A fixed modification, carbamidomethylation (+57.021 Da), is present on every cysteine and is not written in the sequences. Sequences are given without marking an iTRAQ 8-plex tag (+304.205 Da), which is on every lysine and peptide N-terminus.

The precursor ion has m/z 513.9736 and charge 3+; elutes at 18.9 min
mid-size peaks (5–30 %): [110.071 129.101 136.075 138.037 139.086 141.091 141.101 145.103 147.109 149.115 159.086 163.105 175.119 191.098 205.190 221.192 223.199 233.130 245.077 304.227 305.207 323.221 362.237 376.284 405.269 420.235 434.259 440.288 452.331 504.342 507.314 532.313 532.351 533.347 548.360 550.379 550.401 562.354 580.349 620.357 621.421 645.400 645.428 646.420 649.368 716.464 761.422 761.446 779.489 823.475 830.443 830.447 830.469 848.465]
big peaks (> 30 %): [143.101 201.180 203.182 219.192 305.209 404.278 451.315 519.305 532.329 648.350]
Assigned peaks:
| m/z | ion |
|---|---|
| 451.315 | y1 |
| 550.379 | y2 |
| 621.421 | y3 |
| 779.489 | y5 |
| 404.278 | b1 |
| 519.305 | b2 |
| 648.350 | b3 |
| 761.422 | b4 |
| 848.465 | b5 |
| 830.447 | b5-H2O |
| 376.284 | a1 |
| 620.357 | a3 |
| 305.209 | cleaved tag |
Sequence: VDEISAAVK (firm, 99%)
Modified residues: only the fixed ones
Theoretical neutral mass: 1538.9129 Da
Intensity explained: 37%
Bond coverage: 8 of 8
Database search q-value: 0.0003
Residues the ladder does not order: none

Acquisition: Derived from Arachis hypogaea. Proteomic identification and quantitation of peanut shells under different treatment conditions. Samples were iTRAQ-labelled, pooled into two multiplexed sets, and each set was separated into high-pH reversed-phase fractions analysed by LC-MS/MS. The sample: run type: fraction series; material: shell; extract: high-pH reversed-phase peptide fraction; itraq channels: mixed treatment conditions. Enzymatic digestion was performed using trypsin. Acquired on TripleTOF 5600.